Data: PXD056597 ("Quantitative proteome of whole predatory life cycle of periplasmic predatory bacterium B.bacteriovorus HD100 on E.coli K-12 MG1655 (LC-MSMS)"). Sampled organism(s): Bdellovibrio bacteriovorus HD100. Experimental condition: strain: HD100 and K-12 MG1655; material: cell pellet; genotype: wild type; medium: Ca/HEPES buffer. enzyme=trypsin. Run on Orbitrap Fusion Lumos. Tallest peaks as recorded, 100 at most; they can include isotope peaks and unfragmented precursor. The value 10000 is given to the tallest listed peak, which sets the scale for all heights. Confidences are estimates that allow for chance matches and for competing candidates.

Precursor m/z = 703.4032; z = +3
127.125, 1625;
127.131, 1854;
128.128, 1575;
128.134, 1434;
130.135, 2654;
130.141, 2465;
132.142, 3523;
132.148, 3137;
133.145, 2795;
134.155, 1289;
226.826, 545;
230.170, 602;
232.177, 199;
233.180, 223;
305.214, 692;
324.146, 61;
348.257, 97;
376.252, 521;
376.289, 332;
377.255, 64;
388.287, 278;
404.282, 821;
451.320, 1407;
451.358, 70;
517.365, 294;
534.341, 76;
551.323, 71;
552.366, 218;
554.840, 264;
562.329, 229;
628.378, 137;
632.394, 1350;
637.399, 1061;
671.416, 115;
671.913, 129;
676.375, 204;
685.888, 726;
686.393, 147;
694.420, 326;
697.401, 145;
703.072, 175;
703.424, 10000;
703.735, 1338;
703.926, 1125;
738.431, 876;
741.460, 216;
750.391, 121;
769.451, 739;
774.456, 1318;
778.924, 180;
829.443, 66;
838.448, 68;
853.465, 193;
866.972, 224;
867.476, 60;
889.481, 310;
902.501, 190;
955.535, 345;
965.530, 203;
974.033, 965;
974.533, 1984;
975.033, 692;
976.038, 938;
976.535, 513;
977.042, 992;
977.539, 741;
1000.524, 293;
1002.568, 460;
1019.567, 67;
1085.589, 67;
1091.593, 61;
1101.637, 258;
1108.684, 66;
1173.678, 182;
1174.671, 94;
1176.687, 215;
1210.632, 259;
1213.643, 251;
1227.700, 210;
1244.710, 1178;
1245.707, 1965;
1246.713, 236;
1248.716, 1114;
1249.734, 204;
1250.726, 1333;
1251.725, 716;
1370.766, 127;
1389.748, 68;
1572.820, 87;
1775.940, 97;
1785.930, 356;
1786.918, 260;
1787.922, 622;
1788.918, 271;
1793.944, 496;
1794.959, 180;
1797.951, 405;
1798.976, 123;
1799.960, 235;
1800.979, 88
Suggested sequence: [TMTpro]-AWNK[TMTpro]FDGETK[TMTpro]
Match probability: 0.99
Mods: a TMTpro tag on the N-terminus, a TMTpro tag on K4 and a TMTpro tag on K10; Molecular formula: C78[13C]21H153N17[15N]6O26; Precursor mass error: -0.3 ppm; Intensity explained: 41%; Cleavages seen: 8 of 9; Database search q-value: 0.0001; Source protein: Apolipoprotein N-acyltransferase (lnt, P61032); Residues: 234-243; Protein's organism: Bdellovibrio bacteriovorus; Neutral mass: 2107.188 Da
Fragment matches:
ion	m/z
reporter	127.13
reporter	127.13
reporter	128.13
reporter	128.13
reporter	130.14
reporter	130.14
reporter	132.14
reporter	132.15
reporter	133.15
reporter	134.16
whole tag	305.21
a1	348.26
b1	376.25
b1 iso1	377.26
y1	451.32
a2	534.34
y2	552.37
b4^2+	554.84
b2	562.33
b5^2+	628.38
b3	676.38
b6^2+	685.89
b6^2+ iso1	686.39
prec-H2O^3+	697.40
y4	738.43
b8^2+	778.92
b9^2+	829.44
y5	853.47
y9^2+	866.97
y9^2+ iso1	867.48
y6	1000.52
b4	1108.68
b6	1370.77